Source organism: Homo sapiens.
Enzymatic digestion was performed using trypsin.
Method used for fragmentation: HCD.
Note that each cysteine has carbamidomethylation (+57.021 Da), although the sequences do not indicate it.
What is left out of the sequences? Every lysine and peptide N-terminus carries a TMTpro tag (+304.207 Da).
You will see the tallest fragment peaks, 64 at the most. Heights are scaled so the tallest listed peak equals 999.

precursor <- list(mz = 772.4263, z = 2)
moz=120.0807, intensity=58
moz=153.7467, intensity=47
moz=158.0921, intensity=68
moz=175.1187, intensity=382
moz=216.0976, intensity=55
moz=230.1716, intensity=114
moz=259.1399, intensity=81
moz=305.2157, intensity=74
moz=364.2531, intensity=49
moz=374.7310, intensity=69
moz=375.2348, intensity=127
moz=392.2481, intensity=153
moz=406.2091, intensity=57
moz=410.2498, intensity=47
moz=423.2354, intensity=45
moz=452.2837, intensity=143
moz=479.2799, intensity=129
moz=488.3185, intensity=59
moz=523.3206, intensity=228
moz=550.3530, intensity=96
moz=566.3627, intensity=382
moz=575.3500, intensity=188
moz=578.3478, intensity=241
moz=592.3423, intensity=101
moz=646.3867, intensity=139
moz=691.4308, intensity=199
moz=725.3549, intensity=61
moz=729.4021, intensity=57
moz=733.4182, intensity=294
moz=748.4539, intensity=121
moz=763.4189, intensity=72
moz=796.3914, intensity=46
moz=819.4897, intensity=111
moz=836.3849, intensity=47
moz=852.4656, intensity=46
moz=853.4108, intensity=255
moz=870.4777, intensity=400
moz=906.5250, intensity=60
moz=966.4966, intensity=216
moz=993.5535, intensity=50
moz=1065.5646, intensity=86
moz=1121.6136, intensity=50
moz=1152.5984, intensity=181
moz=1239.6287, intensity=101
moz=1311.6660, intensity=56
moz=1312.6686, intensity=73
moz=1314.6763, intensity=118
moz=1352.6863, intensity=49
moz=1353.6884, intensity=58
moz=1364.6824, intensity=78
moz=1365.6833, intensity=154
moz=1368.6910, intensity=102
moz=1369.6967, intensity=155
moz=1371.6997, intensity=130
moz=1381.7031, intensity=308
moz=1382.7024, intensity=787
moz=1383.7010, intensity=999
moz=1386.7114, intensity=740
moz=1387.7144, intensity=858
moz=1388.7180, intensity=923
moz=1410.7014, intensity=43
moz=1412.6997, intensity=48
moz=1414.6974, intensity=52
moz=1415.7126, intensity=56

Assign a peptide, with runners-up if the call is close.
1. SSVIGASSQFTR (99%)

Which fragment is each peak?
175.1187  y1
423.2354  y3
725.3549  y6
796.3914  y7
853.4108  y8
966.4966  y9
1065.5646  y10
1152.5984  y11
392.2481  b1
479.2799  b2
578.3478  b3
691.4308  b4
748.4539  b5
819.4897  b6
906.5250  b7
993.5535  b8
1121.6136  b9
158.0921  y1-NH3
259.1399  y2-NH3
406.2091  y3-NH3
836.3849  y8-NH3
1352.6863  b11-NH3
364.2531  a1
550.3530  a3
763.4189  precursor-H2O(2+)
216.0976  int. GAS
120.0807  imm. F
305.2157  whole tag
1353.6884  b11-NH3+i

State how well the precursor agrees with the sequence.
The calculated m/z is 772.4236, so the error is +3.5 ppm.

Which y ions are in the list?
y1, y3, y6, y7, y8, y9, y10 and y11.